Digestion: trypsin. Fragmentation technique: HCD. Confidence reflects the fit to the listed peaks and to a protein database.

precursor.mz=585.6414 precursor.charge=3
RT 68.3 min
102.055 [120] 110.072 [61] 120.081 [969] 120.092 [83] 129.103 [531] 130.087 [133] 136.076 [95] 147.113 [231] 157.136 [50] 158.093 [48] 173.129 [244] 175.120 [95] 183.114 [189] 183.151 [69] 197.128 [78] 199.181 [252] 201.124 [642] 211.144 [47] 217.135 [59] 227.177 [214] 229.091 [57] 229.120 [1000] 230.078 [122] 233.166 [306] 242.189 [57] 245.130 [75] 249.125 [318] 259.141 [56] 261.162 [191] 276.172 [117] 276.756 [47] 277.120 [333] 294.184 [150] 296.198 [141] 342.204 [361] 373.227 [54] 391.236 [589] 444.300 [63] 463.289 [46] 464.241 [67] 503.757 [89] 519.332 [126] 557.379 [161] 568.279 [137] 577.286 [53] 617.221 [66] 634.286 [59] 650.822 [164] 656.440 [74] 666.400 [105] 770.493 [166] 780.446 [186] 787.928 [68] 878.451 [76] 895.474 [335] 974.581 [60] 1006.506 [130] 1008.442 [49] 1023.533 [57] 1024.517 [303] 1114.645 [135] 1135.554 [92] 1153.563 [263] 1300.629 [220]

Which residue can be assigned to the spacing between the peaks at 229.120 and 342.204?
A residue mass of 113.084, that of leucine or isoleucine (L/I), matches the observed gap of 113.084.

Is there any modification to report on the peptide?
Yes. The peptide carries the following: deamidation on N8.

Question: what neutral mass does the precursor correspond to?
Subtract 1.00728 from the m/z and multiply the result by 3: 1753.902 Da.

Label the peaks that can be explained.
229.120 is b(2) | 120.081 is immonium F | 201.124 is a(2) | 391.236 is y(3) | 129.103 is y(1)-H2O | 342.204 is b(3) | 895.474 is y(7) | 277.120 is int(FE) | 249.125 is int(FE-CO) | 233.166 is int(LF-CO) | 1024.517 is y(8) | 1153.563 is y(9) | 199.181 is int(LL-CO) | 147.113 is y(1) | 1300.629 is y(10) | 227.177 is int(LL) | 261.162 is int(LF) | 780.446 is y(6) | 650.822 is y(10)++ | 294.184 is y(2) | 568.279 is y(9)-H2O++ | 130.087 is y(1)-NH3 | 1006.506 is y(8)-H2O | 519.332 is y(4) | 230.078 is int(N[Deamidated]N) | 102.055 is immonium E | 276.172 is y(2)-H2O | 666.400 is y(5) | 1135.554 is y(9)-H2O | 503.757 is y(8)-H2O++ | 878.451 is y(7)-NH3 | 245.130 is int(PF) | 217.135 is int(PF-CO) | 373.227 is y(3)-H2O | 577.286 is y(9)++

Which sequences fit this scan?
IDLLFEEN[Deamidated]NFKPFK
Confidence in the match: 95%

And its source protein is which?
Rotenone-insensitive NADH-ubiquinone oxidoreductase, mitochondrial (NDI1, P32340), residues 427 to 440.

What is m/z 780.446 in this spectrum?
Ion: y(6). m/z: 780.446. Corresponds to the last 6 residues (NFKPFK), charge 1+.

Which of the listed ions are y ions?
y1, y2, y3, y4, y5, y6, y7, y8, y9 and y10.

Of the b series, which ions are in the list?
b2 and b3.